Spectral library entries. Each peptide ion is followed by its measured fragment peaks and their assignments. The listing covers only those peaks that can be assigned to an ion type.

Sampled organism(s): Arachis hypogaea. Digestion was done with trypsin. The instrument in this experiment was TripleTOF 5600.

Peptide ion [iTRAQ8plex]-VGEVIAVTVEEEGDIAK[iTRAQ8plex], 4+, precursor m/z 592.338
"404.284","43" [b1] "451.310","55" [y1] "522.357","52" [y2] "533.301","22" [y7 2+] "562.344","16" [a3] "590.339","100" [b3] "689.419","56" [b4] "802.512","30" [b5] "873.534","26" [b6] "972.616","16" [b7]
Posterior probability: 0.99